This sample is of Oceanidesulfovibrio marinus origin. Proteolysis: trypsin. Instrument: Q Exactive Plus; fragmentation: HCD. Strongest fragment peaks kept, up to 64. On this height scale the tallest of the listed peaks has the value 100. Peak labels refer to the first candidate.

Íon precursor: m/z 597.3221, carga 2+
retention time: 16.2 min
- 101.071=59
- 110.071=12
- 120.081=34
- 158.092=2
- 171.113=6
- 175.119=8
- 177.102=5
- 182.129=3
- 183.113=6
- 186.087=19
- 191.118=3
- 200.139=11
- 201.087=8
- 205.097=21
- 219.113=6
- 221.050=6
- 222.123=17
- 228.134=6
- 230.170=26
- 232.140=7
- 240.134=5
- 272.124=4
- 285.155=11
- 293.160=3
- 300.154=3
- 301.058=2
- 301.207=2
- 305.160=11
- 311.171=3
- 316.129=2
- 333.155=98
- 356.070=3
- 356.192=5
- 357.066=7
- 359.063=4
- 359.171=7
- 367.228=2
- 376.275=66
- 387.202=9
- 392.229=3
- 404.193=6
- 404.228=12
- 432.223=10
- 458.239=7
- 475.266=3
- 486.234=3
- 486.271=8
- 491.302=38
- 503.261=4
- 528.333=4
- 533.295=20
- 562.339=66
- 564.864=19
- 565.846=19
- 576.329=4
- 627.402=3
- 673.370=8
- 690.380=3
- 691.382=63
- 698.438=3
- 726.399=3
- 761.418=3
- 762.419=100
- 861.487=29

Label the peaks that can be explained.
- 101.071: imm(Q)
- 120.081: imm(F)
- 158.092: int. GQ-CO
- 171.113: int. VA
- 177.102: a2
- 186.087: int. GQ
- 200.139: int. QV-CO
- 201.087: int. AE
- 205.097: b2
- 228.134: int. QV
- 230.170: intact tag
- 272.124: int. AEA
- 285.155: int. GQV
- 300.154: int. VAE
- 305.160: a3
- 316.129: b3-NH3
- 333.155: b3
- 356.192: int. GQVA
- 376.275: y1
- 404.228: a4
- 432.223: b4
- 475.266: a5
- 486.234: b5-NH3
- 486.271: y7-H2O++
- 491.302: y2
- 503.261: b5
- 562.339: y3
- 673.370: y4-H2O
- 691.382: y4
- 762.419: y5
- 861.487: y6

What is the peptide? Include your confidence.
FGQVAEADK[TMT6plex]
Confidence: 99%
Other possibilities: nothing close

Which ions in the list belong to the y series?
y1, y2, y3, y4, y5 and y6.

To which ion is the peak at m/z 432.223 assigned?
m/z 432.223 is due to b4, that is, the first 4 residues (FGQV), charge 1+.

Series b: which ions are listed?
b2, b3, b4 and b5.

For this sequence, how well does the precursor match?
A theoretical m/z of 597.3218 puts the error at +0.5 ppm.